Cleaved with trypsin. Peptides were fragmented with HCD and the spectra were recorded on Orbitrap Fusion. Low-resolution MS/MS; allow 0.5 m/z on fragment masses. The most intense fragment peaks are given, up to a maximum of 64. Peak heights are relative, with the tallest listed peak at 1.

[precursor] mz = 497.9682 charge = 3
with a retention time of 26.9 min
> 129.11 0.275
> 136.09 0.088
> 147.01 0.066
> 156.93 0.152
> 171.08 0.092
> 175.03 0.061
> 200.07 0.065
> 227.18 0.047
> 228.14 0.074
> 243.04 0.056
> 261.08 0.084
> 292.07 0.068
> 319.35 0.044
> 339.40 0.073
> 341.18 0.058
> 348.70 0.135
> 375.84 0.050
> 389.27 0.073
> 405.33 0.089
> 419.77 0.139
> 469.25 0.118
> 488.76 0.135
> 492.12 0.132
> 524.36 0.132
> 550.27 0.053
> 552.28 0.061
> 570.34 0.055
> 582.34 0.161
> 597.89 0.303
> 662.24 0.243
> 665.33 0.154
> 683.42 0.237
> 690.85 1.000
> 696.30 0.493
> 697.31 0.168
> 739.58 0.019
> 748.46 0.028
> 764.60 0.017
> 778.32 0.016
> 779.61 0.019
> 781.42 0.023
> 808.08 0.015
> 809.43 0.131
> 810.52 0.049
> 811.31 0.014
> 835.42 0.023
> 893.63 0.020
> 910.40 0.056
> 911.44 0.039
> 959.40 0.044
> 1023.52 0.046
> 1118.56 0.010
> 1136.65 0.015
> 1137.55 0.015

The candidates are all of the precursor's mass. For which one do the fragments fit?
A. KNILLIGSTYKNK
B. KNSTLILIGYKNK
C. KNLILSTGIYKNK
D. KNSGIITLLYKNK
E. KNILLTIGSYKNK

The answer is KNILLTIGSYKNK, option E.

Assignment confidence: 99%
Annotated peaks:
ion	m/z
y1	147.01
y2	261.08
y3	389.27
y6	696.30
y6++	348.70
y7	809.43
y7++	405.33
y8	910.40
y9	1023.52
y10	1136.65
b4	469.25
b5	582.34
b6	683.42
y1-H2O	129.11
b8-H2O	835.42
b6-H2O or b12-NH3++	665.33
parent-H2O+++	492.12
imm(Y)	136.09
y6 M+1	697.31
y7 M+1	810.52
y8 M+1	911.44